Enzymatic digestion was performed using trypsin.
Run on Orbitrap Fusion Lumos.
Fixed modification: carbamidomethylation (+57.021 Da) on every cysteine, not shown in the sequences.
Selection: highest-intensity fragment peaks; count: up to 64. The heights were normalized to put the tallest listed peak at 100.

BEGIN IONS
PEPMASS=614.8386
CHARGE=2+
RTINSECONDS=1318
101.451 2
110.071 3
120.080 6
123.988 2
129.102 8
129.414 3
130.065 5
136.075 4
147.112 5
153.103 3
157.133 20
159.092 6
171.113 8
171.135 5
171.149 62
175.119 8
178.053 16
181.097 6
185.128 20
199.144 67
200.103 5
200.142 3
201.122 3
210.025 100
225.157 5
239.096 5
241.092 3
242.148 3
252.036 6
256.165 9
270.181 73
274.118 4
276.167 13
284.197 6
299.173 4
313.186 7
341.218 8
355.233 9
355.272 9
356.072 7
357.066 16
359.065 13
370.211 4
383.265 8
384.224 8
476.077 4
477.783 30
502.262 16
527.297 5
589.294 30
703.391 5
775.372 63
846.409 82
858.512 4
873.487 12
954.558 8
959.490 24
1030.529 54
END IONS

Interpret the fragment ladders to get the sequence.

The precursor sits at m/z 614.8386 with charge 2+, so the neutral mass is 1227.663 Da.

Take water plus a proton (19.018) as the start and read the y series from the C-terminus:
y1 175.119: +156.101 = R
y2 276.167: +101.048 = T
y4 502.262: +226.095 = a gap consistent with E + P
y5 589.294: +87.032 = S
y6 775.372: +186.078 = W
y7 846.409: +71.037 = A
y8 959.490: +113.081 = L/I
y9 1030.529: +71.039 = A
Remainder from the last y ion to MH+: 198.14 = a gap consistent with V + V

b ions, from the N-terminus, starting at a proton (1.007):
b2 199.144: +198.137 = a gap consistent with V + V
b3 270.181: +71.037 = A
b4 383.265: +113.084 = L/I

Reading, N- to C-terminus: (198.137 Da)ALAWS(226.095 Da)TR (unresolved stretches are given as masses). Leu and Ile weigh the same, so both are written L.

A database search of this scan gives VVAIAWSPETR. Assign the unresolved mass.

- VV: calculated 198.137, observed 198.137
- PE: calculated 226.095, observed 226.095
The whole peptide comes to 1227.661 Da, against 1227.663 measured.

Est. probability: 0.99
Interpreted peaks: 157.13 internal AI-CO; 159.09 immonium W; 171.11 internal VA; 171.15 a2; 175.12 y1; 185.13 internal AI; 199.14 b2; 256.17 internal AIA; 270.18 b3; 274.12 internal WS; 276.17 y2; 284.20 internal VAI; 355.23 internal VAIA; 355.27 a4; 383.27 b4; 502.26 y4; 589.29 y5; 775.37 y6; 846.41 y7; 959.49 y8; 1030.53 y9